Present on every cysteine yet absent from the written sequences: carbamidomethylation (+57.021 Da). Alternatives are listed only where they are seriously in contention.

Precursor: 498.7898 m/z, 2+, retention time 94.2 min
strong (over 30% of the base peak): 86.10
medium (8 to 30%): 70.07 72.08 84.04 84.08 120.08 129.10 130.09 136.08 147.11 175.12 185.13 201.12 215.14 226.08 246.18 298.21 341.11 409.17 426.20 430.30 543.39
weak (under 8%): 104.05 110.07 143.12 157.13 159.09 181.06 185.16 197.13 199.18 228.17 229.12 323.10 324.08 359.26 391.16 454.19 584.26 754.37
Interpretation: [-17.0265]-QNDILAIVK [secure]
Modified residues: cyclisation to pyroglutamate on the N-terminus
Molecular formula: C45H77N11O14
Monoisotopic mass: 995.5651 Da
Share of listed intensity explained: 74%
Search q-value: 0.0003
Stretches of unproven order: Q1-N2
Fragment ions:
  147.11 y1 +K
  246.18 y2 +V
  359.26 y3 +I
  430.30 y4 +A
  543.39 y5 +L
  226.08 b2 +[-17.0265]-QN
  341.11 b3 +D
  454.19 b4 +I
  129.10 y1-18
  130.09 y1-17
  228.17 y2-18
  323.10 b3-18
  324.08 b3-17
  84.04 a1
  426.20 a4
  157.13 internal-LA-28
  185.13 internal-LA
  201.12 internal-DI-28
  229.12 internal-DI
  298.21 internal-ILA
  72.08 V immonium
  84.08 K-17 immonium
  86.10 L/I immonium

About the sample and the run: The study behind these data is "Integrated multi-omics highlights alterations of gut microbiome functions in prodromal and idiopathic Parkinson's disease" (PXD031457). Sample conditions: organism: human gut metagenome; material: feces. Digestion: trypsin. Mass spectrometer: Q Exactive HF.